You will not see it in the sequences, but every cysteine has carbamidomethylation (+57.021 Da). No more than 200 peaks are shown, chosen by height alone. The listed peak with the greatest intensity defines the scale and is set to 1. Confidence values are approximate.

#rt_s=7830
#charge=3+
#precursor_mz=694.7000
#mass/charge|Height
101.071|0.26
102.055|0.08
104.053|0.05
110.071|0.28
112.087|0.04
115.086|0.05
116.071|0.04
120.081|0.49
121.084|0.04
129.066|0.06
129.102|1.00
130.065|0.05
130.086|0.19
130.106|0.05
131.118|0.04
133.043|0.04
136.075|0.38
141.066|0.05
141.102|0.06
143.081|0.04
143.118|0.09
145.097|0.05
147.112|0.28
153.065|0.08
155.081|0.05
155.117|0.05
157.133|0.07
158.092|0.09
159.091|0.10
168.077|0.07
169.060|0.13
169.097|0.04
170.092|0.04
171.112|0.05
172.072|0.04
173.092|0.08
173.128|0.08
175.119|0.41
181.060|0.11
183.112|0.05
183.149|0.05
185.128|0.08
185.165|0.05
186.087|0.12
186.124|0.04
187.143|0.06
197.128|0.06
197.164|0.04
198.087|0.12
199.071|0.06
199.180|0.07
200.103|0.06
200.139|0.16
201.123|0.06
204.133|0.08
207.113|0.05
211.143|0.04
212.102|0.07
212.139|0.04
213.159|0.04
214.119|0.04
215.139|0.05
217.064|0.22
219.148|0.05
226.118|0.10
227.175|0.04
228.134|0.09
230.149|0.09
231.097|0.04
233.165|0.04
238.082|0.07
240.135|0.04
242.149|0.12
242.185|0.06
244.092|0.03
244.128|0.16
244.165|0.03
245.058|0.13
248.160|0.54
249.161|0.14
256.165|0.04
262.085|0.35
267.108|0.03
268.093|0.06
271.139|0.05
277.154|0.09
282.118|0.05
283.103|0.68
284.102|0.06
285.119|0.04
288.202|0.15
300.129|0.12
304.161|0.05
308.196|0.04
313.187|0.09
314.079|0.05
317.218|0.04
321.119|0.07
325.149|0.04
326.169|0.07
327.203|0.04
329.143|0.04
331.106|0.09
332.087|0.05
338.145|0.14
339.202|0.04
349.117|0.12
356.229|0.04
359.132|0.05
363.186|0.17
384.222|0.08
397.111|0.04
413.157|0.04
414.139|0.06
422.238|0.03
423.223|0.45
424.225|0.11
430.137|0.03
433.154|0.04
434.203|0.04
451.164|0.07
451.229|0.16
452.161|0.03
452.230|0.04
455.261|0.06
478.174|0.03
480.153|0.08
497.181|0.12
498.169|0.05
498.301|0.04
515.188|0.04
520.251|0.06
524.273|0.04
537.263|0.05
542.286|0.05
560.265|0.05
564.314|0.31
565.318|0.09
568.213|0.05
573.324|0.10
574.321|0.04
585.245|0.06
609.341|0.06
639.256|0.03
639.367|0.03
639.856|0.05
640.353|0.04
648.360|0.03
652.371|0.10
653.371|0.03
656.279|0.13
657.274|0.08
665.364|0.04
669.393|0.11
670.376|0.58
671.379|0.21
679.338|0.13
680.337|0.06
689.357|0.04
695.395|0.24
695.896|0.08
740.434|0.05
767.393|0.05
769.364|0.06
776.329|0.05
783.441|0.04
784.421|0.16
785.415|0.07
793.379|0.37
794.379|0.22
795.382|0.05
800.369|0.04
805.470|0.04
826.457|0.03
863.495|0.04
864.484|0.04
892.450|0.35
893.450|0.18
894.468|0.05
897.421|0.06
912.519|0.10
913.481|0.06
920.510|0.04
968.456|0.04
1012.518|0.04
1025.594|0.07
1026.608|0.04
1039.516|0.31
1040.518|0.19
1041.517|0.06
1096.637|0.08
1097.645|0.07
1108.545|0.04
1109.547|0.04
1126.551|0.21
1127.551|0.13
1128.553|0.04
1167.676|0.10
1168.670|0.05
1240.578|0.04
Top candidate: QGNMTAALQAALKNPPIN(deam)TK
Conf.: 90%
Mods: deamidation on N18
Chemical formula: C89H152N26O29S
Calculated monoisotopic mass: 2081.0939 Da
Explained intensity: 39%
Organism: Homo sapiens
Interpreted peaks:
- 129.102: y1-H2O
- 283.103: b3-NH3
- 670.376: y6
- 248.160: y2
- 423.223: internal PPIN(deam)
- 147.112: y1
- 101.071: a1
- 671.379: y6 isotope
- 130.086: y1-NH3
- 363.186: y3
- 784.421: y7
- 244.128: internal TAA
- 249.161: y2 isotope
- 169.060: b2-NH3
- 656.279: b7-H2O
- 300.129: b3
- 186.087: b2
- 424.225: internal PPIN(deam) isotope
- 652.371: y6-H2O
- 912.519: y8
- 226.118: internal TAA-H2O
- 1167.676: y11
- 573.324: y5
- 313.187: internal ALQ
- 158.092: a2
- 230.149: y2-H2O
- 384.222: internal AALQ
- 1096.637: y10
- 173.092: y3-H2O++
- 168.077: b2-H2O
- 1025.594: y9
- 1097.645: y10 isotope
- 326.169: internal PIN(deam)
- 769.364: b8-H2O
- 897.421: b9-H2O
- 585.245: b6-H2O
- 414.139: b4-NH3
- 130.106: y1-H2O isotope
- 740.434: y14++
- 767.393: y7-NH3
- 282.118: b3-H2O
- 1168.670: y11 isotope
- 271.139: internal QAA
- 104.053: imm(M)
- 639.856: y12-NH3++
- 256.165: internal AAL
- 515.188: b5-NH3
- 116.071: y2-NH3++
- 308.196: internal PPI
- 968.456: b10-H2O
- 524.273: internal PPIN(deam)T
- 640.353: y12-NH3++ isotope
- 356.229: internal LKN
- 413.157: b4-H2O
- 422.238: internal NPPI
- 653.371: y6-H2O isotope
- 648.360: y12++
- 639.367: y12-H2O++

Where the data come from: The sample is from Homo sapiens. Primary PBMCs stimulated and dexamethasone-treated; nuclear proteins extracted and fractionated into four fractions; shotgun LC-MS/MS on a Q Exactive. Experimental condition: material: peripheral blood mononuclear cells; treatment: inflammatory stimulation plus dexamethasone; extract: nuclear proteins; method: Q Exactive LC-MS/MS. enzyme=trypsin. How were the ions fragmented? By HCD.